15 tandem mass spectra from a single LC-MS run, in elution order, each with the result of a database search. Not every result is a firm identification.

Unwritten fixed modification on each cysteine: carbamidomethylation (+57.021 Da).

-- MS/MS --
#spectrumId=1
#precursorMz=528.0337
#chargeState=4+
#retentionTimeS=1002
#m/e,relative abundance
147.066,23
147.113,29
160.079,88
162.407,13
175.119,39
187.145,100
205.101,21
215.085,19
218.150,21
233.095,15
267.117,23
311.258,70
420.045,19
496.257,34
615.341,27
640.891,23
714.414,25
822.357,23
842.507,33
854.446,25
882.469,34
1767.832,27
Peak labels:
| m/z | ion |
|---|---|
| 147.113 | y1 |
| 218.150 | y2 |
| 615.341 | y7 |
| 714.414 | y8 |
| 842.507 | y9 |
| 640.891 | y13++ |
| 233.095 | b2 |
| 215.085 | b2-H2O |
| 205.101 | a2 |
Proposed sequence: MTIGAGCHPNKVKVSGPGVAK at M+1, probability 0.90
Modified residues: only the fixed ones; From protein: Filamin-A isoform X1 (LOC100380643, A0A1S3LGS3); Residues: 763-783; Measured neutral mass: 2108.106 Da (M+1 peak)

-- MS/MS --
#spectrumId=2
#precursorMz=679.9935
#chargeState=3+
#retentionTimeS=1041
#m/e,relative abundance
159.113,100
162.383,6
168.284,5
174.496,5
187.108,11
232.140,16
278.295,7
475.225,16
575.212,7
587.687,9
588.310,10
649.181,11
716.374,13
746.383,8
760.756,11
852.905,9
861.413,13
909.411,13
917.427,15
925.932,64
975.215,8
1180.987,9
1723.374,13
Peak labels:
| m/z | ion |
|---|---|
| 232.140 | y2 |
| 475.225 | y4 |
| 588.310 | y5 |
| 716.374 | y6 |
| 861.413 | y14++ |
| 925.932 | y15++ |
| 187.108 | b2 |
| 852.905 | y14-NH3++ |
| 917.427 | y15-NH3++ |
| 159.113 | a2 |
Proposed sequence: SVENKREFSEDQLNEGR at M+1, probability 0.90
Modified residues: none; From protein: Transgelin (TAGL, B5X7F2); Residues: 154-170; Measured neutral mass: 2036.959 Da (M+1 peak)

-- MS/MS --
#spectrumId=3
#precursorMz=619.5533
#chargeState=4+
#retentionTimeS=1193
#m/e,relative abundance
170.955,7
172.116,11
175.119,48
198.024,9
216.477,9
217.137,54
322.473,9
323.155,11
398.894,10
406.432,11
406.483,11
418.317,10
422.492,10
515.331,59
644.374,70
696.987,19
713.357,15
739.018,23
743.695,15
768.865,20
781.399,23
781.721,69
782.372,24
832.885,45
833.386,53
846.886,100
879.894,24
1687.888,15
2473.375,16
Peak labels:
| m/z | ion |
|---|---|
| 175.119 | y1 |
| 515.331 | y4 |
| 644.374 | y5 |
| 743.695 | y17+++ |
| 782.372 | b12++ |
| 846.886 | b13++ |
| 217.137 | a2 |
Proposed sequence: MLAEERYREQQEEHEQVLR at M+2, probability 0.90
Modified residues: none; From protein: Desmoplakin isoform X1 (LOC106560365, A0A1S3KJC2); Residues: 1145-1163; Measured neutral mass: 2474.184 Da (M+2 peak)

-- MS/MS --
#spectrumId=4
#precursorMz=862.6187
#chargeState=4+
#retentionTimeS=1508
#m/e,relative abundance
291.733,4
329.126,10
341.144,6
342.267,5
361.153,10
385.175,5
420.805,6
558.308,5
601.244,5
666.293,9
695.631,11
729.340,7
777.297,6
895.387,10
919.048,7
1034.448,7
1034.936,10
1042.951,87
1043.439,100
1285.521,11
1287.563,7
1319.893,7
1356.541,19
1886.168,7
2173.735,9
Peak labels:
| m/z | ion |
|---|---|
| 666.293 | y5 |
| 1285.521 | y10 |
| 1356.541 | y11 |
| 1042.951 | y18++ |
| 695.631 | y18+++ |
| 895.387 | y23+++ |
| 361.153 | b3 |
| 1034.448 | y18-NH3++ |
| 385.175 | int. PGTE |
Proposed sequence: TVCPAFSPENCVPGTEKTDANGCCKTCTER at M+1, probability 0.60
Measured neutral mass: 3446.446 Da (M+1 peak)

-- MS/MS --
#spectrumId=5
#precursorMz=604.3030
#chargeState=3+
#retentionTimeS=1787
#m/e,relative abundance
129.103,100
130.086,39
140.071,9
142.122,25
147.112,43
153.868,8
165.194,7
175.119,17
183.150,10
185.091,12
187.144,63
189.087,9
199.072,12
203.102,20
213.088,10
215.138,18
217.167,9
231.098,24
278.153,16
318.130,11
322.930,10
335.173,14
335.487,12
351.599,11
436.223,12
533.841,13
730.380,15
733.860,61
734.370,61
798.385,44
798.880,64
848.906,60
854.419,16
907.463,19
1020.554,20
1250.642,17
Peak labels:
| m/z | ion |
|---|---|
| 147.112 | y1 |
| 278.153 | y2 |
| 335.173 | y3 |
| 436.223 | y4 |
| 907.463 | y8 |
| 1020.554 | y9 |
| 1250.642 | y11 |
| 733.860 | y13++ |
| 798.385 | y14++ |
| 848.906 | y15++ |
| 215.138 | b2 |
| 129.103 | y1-H2O |
| 130.086 | y1-NH3 |
| 187.144 | a2 |
| 203.102 | int. TE-CO |
| 213.088 | int. TE-H2O |
| 231.098 | int. TE |
| 318.130 | int. TES |
| 798.880 | y14++ isotope |
Proposed sequence: ITESETEISREVTGMK at M+1, probability 0.99
Modified residues: none; Measured neutral mass: 1809.887 Da (M+1 peak)

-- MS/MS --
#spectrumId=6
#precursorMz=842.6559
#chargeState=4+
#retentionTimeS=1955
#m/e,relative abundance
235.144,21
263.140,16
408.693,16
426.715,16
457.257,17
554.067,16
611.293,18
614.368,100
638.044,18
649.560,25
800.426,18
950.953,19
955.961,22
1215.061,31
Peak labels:
| m/z | ion |
|---|---|
| 614.368 | y5 |
| 800.426 | y7 |
| 1215.061 | y23++ |
| 263.140 | b2 |
| 955.961 | y18-NH3++ |
| 235.144 | a2 |
Proposed sequence: VYYFNHITNASQWERPVGSGDGSGEPDKVR at M+2, probability 0.60
Measured neutral mass: 3366.594 Da (M+2 peak)

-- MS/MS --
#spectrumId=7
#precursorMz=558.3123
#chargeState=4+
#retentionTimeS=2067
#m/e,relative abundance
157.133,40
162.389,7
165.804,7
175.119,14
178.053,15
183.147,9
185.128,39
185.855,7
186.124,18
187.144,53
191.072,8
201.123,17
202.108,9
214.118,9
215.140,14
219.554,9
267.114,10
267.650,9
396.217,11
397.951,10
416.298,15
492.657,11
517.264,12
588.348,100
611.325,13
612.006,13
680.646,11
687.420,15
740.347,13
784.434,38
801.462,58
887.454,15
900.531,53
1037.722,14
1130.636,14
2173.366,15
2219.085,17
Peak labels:
| m/z | ion |
|---|---|
| 175.119 | y1 |
| 416.298 | y3 |
| 588.348 | y5 |
| 687.420 | y6 |
| 801.462 | y7 |
| 900.531 | y8 |
| 1130.636 | y10 |
| 185.128 | b2 |
| 784.434 | y7-NH3 |
| 157.133 | a2 |
| 186.124 | int. GK |
| 187.144 | int. TL-CO |
| 214.118 | int. VN |
| 215.140 | int. TL |
Proposed sequence: IATLTGEGKEVMVVNVGDKLR at M+1, probability 0.90
Modified residues: none; Measured neutral mass: 2229.220 Da (M+1 peak)

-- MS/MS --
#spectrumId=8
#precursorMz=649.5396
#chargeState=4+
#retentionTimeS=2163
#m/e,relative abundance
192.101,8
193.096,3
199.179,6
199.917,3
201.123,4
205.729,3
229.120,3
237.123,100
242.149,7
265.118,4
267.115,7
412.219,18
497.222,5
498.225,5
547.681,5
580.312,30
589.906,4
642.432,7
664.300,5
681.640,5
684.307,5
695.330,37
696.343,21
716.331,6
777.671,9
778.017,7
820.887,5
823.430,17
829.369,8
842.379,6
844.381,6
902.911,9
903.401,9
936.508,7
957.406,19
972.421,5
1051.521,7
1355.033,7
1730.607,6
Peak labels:
| m/z | ion |
|---|---|
| 580.312 | y4 |
| 695.330 | y5 |
| 823.430 | y6 |
| 412.219 | y6++ |
| 936.508 | y7 |
| 829.369 | y13++ |
| 902.911 | y14++ |
| 681.640 | y16+++ |
| 265.118 | b2 |
| 237.123 | a2 |
| 201.123 | int. DI-CO |
| 229.120 | int. DI |
Proposed sequence: TYDATTHFETTCDDIKDIYER at M+1, probability 0.90
Modified residues: only the fixed ones; From protein: Rab GDP dissociation inhibitor (gdi2, B5DG32); Residues: 403-423; Measured neutral mass: 2594.129 Da (M+1 peak)

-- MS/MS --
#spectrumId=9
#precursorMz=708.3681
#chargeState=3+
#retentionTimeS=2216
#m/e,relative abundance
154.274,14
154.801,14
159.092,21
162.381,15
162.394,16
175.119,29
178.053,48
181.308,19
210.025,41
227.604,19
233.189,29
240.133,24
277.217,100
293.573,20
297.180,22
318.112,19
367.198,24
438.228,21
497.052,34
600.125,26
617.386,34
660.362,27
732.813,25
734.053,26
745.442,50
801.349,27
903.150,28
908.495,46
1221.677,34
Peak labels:
| m/z | ion |
|---|---|
| 175.119 | y1 |
| 617.386 | y5 |
| 745.442 | y6 |
| 908.495 | y7 |
| 1221.677 | y10 |
| 318.112 | int. ADM |
Proposed sequence: VADMALHYANKYQLMVVR at M+1, probability 0.90
Modified residues: none; Measured neutral mass: 2122.082 Da (M+1 peak)

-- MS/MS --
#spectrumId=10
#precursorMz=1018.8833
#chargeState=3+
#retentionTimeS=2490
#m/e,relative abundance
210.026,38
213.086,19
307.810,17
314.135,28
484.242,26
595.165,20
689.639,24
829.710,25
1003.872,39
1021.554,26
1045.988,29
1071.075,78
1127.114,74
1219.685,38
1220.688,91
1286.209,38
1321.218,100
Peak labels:
| m/z | ion |
|---|---|
| 1127.114 | y19++ |
| 1219.685 | y21++ |
| 314.135 | b3 |
| 484.242 | b5 |
Proposed sequence: TPDVAMGKLVYEISVRHPESSQQVILR at M+2, probability 0.55
Measured neutral mass: 3053.628 Da (M+2 peak)

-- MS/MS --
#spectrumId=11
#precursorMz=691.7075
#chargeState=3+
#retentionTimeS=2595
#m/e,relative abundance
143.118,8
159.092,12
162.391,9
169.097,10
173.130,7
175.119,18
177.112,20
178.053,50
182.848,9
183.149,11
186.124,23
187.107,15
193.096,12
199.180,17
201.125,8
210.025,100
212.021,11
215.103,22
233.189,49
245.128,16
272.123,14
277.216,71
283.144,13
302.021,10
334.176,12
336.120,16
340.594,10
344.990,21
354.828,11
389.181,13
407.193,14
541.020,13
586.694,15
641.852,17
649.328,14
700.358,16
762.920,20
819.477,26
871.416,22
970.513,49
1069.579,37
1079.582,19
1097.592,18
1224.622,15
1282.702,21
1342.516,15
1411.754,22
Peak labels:
| m/z | ion |
|---|---|
| 1097.592 | y8 |
| 1282.702 | y10 |
| 641.852 | y10++ |
| 1411.754 | y11 |
| 762.920 | y12++ |
| 819.477 | y13++ |
| 215.103 | b2 |
| 272.123 | b3 |
| 1079.582 | y8-H2O |
| 187.107 | a2 |
Proposed sequence: VDGYILEGKELEFYLRK at M+1, probability 0.90
Modified residues: none; From protein: 40S ribosomal protein S8 (rps8, B5DGK7); Residues: 185-201; Measured neutral mass: 2072.101 Da (M+1 peak)

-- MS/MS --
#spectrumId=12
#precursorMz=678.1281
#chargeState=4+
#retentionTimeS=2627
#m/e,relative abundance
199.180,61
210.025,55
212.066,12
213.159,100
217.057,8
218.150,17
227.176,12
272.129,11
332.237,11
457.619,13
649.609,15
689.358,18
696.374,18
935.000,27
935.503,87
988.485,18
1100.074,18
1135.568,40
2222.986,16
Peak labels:
| m/z | ion |
|---|---|
| 218.150 | y2 |
| 696.374 | y6 |
| 988.485 | y8 |
| 935.000 | y16++ |
| 213.159 | b2 |
| 935.503 | y16++ isotope |
Proposed sequence: LVILANNTPALRKSEVEYYAMLAK at M+2, probability 0.50
Measured neutral mass: 2708.483 Da (M+2 peak)

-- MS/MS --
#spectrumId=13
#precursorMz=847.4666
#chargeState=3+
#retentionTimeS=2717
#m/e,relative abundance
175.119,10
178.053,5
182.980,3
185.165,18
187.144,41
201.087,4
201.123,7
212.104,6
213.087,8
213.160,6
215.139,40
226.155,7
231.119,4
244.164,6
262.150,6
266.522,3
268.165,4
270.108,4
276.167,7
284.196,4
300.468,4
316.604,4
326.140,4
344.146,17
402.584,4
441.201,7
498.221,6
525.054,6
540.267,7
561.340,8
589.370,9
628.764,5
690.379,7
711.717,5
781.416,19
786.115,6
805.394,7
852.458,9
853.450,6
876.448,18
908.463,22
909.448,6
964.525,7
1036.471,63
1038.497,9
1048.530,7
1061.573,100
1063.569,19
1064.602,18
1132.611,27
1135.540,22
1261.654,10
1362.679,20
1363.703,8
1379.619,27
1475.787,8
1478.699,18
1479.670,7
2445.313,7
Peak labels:
| m/z | ion |
|---|---|
| 175.119 | y1 |
| 276.167 | y2 |
| 589.370 | y5 |
| 964.525 | y8 |
| 1061.573 | y9 |
| 1132.611 | y10 |
| 1261.654 | y11 |
| 1475.787 | y13 |
| 213.160 | b2 |
| 284.196 | b3 |
| 1064.602 | b11 |
| 226.155 | b5-H2O++ |
| 185.165 | a2 |
| 212.104 | int. GPG |
| 268.165 | int. PGL |
Proposed sequence: VLAKGPGLQEAITEAPNNFSIITR at M+1, probability 0.90
Modified residues: none; From protein: Filamin-B isoform X1 (flnba, A0ABM3DS75); Residues: 1331-1354; Measured neutral mass: 2539.378 Da (M+1 peak)

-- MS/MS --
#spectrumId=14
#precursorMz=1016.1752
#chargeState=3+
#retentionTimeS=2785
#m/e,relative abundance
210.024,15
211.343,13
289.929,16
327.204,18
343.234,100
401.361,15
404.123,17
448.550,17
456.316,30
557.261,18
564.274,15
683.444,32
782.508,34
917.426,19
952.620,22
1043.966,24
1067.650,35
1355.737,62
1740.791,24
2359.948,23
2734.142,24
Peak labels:
| m/z | ion |
|---|---|
| 343.234 | y3 |
| 456.316 | y4 |
| 683.444 | y6 |
| 782.508 | y7 |
| 952.620 | y9 |
| 1067.650 | y10 |
| 1355.737 | y12 |
| 327.204 | int. VVQ |
| 404.123 | int. CQD |
Proposed sequence: KNGESWQLNSCTTAICQDGIVVQLPVK at M+1, probability 0.75; or KN(+0.98)GESWQLNSCTTAICQDGIVVQLPVK, probability 0.10
The extra dalton could be deamidation or an isotope peak.
Measured neutral mass: 3045.504 Da (M+1 peak)

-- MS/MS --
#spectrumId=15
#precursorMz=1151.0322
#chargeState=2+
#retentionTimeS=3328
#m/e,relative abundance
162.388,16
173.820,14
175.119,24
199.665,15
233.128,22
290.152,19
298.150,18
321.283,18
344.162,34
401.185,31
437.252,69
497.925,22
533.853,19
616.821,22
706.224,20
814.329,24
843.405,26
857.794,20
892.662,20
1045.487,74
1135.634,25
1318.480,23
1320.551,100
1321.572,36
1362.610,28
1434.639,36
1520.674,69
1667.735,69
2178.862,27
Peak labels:
| m/z | ion |
|---|---|
| 175.119 | y1 |
| 437.252 | y3 |
| 843.405 | y7 |
| 1045.487 | y9 |
| 1320.551 | y11 |
| 1520.674 | y13 |
| 1667.735 | y14 |
Proposed sequence: TLGPYTFSICDTTGFSDYVR at M+1, probability 0.90
Modified residues: only the fixed ones; Measured neutral mass: 2300.050 Da (M+1 peak)

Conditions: The origin of the sample is Salmo salar. Experimental condition: material: skin mucus; time: 7 weeks of feeding. Cleavage enzyme: trypsin. MS instrument: Q Exactive | fragmentation: HCD.